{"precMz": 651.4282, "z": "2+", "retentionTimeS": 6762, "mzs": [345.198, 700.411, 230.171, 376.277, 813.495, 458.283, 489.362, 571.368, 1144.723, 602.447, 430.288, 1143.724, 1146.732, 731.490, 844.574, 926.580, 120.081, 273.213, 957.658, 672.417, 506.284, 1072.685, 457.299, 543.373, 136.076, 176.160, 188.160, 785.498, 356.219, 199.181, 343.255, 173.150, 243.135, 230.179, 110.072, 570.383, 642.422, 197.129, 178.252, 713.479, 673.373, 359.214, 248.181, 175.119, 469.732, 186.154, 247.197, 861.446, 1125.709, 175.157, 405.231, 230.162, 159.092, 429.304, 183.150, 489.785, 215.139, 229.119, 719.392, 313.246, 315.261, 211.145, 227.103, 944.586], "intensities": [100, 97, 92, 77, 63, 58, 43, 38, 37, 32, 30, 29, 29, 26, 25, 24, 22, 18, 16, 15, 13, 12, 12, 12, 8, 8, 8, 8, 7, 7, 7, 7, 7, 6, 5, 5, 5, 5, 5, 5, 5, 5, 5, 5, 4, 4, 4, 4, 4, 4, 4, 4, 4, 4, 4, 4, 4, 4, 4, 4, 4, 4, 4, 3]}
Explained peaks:
  215.139 int LE-28
  230.171 whole tag
  243.135 int LE
  345.198 b1
  356.219 int LLE
  376.277 y1
  430.288 a2
  458.283 b2
  489.362 y2
  543.373 a3
  571.368 b3
  602.447 y3
  642.422 parent-18^2
  672.417 a4
  700.411 b4
  713.479 y4-18
  731.490 y4
  785.498 a5
  813.495 b5
  844.574 y5
  926.580 b6
  957.658 y6
Top candidate: [TMT6plex]-DLLELIK[TMT6plex]
How sure: 99%
Not ruled out: none
Formula: C55[13C]8H110N10[15N]2O16
Theoretical neutral mass: 1300.8372 Da
Explained intensity: 70%
Source protein: Phosphoglucomutase (Dhaf_2815, B8FXC0)
Neutral mass: 1300.842 Da

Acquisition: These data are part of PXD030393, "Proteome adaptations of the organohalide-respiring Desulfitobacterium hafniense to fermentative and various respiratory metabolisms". Sampled organism(s): Desulfitobacterium hafniense DCB-2. Peptides were produced with trypsin as the protease. The spectra come from Orbitrap Fusion Lumos, and fragmentation was by HCD.